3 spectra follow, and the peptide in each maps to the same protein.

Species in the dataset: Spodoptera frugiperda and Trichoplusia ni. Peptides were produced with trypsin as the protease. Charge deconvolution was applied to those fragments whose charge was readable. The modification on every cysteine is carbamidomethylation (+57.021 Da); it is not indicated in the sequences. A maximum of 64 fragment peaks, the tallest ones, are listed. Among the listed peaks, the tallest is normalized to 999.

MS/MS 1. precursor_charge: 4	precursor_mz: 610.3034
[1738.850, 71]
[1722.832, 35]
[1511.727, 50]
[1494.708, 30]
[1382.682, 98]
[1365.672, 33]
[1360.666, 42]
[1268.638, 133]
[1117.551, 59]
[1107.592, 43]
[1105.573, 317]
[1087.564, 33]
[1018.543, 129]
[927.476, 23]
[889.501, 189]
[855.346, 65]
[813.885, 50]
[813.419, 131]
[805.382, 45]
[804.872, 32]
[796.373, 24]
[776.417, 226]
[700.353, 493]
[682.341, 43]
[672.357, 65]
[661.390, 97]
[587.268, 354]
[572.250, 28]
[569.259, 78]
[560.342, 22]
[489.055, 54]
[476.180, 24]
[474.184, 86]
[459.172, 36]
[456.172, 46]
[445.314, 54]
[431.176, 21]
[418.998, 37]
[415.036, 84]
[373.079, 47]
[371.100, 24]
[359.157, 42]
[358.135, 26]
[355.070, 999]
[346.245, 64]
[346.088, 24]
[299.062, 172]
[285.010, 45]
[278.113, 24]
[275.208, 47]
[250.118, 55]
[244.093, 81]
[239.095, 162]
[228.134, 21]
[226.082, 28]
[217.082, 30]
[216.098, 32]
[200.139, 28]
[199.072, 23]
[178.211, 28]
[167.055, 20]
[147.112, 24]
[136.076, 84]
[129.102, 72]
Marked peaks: 147.112 y1 | 275.208 y2 | 346.245 y3 | 445.314 y4 | 560.342 y5 | 661.390 y6 | 776.417 y7 | 889.501 y8 | 1018.543 y9 | 1105.573 y10 | 1268.638 y11 | 1382.682 y12 | 1511.727 y13 | 1738.850 y15 | 359.157 b3 | 474.184 b4 | 587.268 b5 | 700.353 b6 | 927.476 b8 | 129.102 y1-H2O | 1087.564 y10-H2O | 1494.708 y13-NH3 | 804.872 y14-NH3 2+ | 456.172 b4-H2O | 569.259 b5-H2O | 682.341 b6-H2O | 672.357 a6 | 199.072 internal SE-H2O | 200.139 internal AK | 216.098 internal NE-CO | 217.082 internal SE | 226.082 internal NE-H2O | 228.134 internal LN | 244.093 internal NE | 250.118 internal NY-CO | 278.113 internal NY | 346.088 internal DDD | 358.135 internal NEN | 431.176 internal DTDV | 459.172 internal DDDL | 136.076 imm(Y)
Best candidate: KDDDLLLNENYSEIDTDVAKK
Confidence in the match: high, 99%
Could also be: n/a

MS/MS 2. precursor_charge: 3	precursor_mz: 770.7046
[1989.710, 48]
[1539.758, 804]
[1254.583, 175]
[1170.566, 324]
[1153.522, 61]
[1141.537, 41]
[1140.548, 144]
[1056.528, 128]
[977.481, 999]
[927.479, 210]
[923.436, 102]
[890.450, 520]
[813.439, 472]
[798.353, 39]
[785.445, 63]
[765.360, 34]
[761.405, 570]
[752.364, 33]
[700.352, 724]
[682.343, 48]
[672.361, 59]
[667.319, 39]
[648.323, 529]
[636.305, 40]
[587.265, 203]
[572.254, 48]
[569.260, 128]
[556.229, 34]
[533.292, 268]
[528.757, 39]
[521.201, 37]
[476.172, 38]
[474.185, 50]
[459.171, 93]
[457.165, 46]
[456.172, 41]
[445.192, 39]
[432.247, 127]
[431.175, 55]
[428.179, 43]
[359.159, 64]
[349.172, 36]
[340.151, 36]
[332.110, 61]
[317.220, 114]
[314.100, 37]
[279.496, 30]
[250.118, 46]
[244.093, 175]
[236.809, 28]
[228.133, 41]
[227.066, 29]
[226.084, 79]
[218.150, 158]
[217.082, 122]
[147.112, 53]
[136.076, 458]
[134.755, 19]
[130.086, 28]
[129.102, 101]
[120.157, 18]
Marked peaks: 147.112 y1 | 218.150 y2 | 317.220 y3 | 432.247 y4 | 533.292 y5 | 648.323 y6 | 761.405 y7 | 890.450 y8 | 977.481 y9 | 1140.548 y10 | 1254.583 y11 | 359.159 b3 | 474.185 b4 | 587.265 b5 | 700.352 b6 | 813.439 b7 | 927.479 b8 | 1056.528 b9 | 1170.566 b10 | 667.319 b11 2+ | 129.102 y1-H2O | 130.086 y1-NH3 | 456.172 b4-H2O | 569.260 b5-H2O | 682.343 b6-H2O | 672.361 a6 | 785.445 a7 | 217.082 internal SE | 226.084 internal NE-H2O | 228.133 internal LN | 244.093 internal NE | 314.100 internal DTD-H2O | 332.110 internal DTD | 431.175 internal DTDV | 445.192 internal SEID | 459.171 internal DDDL | 521.201 internal NENY | 136.076 imm(Y)
Best candidate: KDDDLLLNENYSEIDTDVAK
Confidence in the match: high, 99%
Could also be: n/a

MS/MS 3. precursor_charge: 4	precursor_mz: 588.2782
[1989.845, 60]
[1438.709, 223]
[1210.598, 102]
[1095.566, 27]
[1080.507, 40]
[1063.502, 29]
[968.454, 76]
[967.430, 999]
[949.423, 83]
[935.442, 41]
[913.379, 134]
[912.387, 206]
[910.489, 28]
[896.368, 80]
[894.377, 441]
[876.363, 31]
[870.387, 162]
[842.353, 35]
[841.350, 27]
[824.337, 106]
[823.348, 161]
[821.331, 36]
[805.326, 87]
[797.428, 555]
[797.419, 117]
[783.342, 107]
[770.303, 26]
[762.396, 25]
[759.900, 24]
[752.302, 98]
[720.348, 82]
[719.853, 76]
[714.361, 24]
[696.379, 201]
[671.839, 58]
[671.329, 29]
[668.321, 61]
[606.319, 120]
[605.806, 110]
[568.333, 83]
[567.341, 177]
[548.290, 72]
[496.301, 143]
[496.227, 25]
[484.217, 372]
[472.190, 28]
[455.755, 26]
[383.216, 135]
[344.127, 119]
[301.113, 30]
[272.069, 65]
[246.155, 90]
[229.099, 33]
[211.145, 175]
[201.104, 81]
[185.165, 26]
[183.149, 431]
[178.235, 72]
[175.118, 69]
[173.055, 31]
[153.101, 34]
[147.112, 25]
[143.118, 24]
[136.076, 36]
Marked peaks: 175.118 y1 | 246.155 y2 | 383.216 y3 | 496.301 y4 | 567.341 y5 | 696.379 y6 | 797.428 y7 | 910.489 y8 | 455.755 y8 2+ | 1095.566 y11 | 548.290 y11 2+ | 1210.598 y12 | 605.806 y12 2+ | 671.329 y13 2+ | 1438.709 y14 | 719.853 y14 2+ | 770.303 b6 | 841.350 b7 | 912.387 b8 | 272.069 b2-H2O | 752.302 b6-H2O | 823.348 b7-H2O | 894.377 b8-H2O | 496.227 b9-H2O 2+ | 173.055 internal DG | 201.104 internal PM-CO | 229.099 internal PM | 301.113 internal DGAG | 344.127 internal PMD | 720.348 y14 2+ isotope
Best candidate: ECLEHTAAPMDGAGLTEALHAR
Confidence in the match: high, 99%
Could also be: n/a

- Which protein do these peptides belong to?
  Clustered mitochondria protein homolog (LOC113499022, A0A7E5W4F5, Trichoplusia ni).